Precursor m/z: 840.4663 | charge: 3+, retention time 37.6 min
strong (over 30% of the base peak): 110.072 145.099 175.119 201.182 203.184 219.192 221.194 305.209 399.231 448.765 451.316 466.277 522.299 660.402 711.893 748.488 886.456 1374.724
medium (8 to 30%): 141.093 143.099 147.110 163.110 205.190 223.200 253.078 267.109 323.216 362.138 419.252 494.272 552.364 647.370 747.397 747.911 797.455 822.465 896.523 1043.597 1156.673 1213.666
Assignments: 451.316: y1, 552.364: y2, 748.488: y4, 419.252: b1, 660.402: b3, 797.455: b4, 399.231: b4^2+, 896.523: b5, 448.765: b5^2+, 1043.597: b6, 522.299: b6^2+, 1156.673: b7, 647.370: b8^2+, 711.893: b9^2+, 886.456: b12^2+, 267.109: internal-HE, 110.072: imm. H, 305.209: whole tag
Matches:
1. (+304.21)-NIQHVFIHEAYDPVTK(+304.21) (near certain)
Mods: an iTRAQ 8-plex tag on the N-terminus and an iTRAQ 8-plex tag on K16
Calculated monoisotopic mass: 2518.3794 Da
Precursor mass error: -0.9 ppm
Species: Penaeus vannamei
Neutral mass: 2518.377 Da
Stretches of unproven order: I2-Q3, A10-D12, P13-V14

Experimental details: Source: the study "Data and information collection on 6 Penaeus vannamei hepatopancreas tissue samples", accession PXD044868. Organism: Penaeus vannamei. Sample conditions: material: hepatopancreas; treatment: white spot syndrome virus infection; time: 12 h post infection. The sample was digested using trypsin. Mass spectrometer: Q Exactive HF.